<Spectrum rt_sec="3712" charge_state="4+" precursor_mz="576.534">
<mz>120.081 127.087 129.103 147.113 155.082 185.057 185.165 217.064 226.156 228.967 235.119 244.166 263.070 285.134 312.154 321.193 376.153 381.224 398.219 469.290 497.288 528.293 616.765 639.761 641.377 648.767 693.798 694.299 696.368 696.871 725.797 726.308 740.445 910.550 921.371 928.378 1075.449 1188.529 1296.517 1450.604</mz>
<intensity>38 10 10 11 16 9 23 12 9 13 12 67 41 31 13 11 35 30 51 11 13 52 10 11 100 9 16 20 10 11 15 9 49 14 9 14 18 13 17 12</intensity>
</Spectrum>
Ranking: {"M[+15.9949]DLFSFHEESGPGLVLFHPK": 0.99}
Modified residues: oxidation on M1; Molecular formula: C107H155N25O30S; Monoisotopic mass: 2302.1092 Da; Observed mass: 2302.107 Da; Order taken from the database: M1-D2, F4-G11
Fragment assignments:
147.113,y1
244.166,y2
381.224,y3
528.293,y4
641.377,y5
321.193,y5++
740.445,y6
910.550,y8
263.070,b2
376.153,b3
1296.517,b11
648.767,b11++
1450.604,b13
725.797,b13++
129.103,y1-H2O
226.156,y2-H2O
696.368,y13-H2O++
312.154,b3-CH4SO
639.761,b11-H2O++
127.087,internal-GP-CO
155.082,internal-GP
235.119,internal-HP
285.134,internal-FH
398.219,internal-LFH
497.288,internal-VLFH
120.081,F immonium
696.871,y13-H2O++ iso1

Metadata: Sample details: organism: Metallosphaera javensis and Candidatus Micrarchaeota ARM-1; material: whole cells; treatment: co-culture with symbiont ARM-1. Protein digestion was performed with trypsin. The mass spectrometer used was Orbitrap Exploris 480, with HCD as the fragmentation method.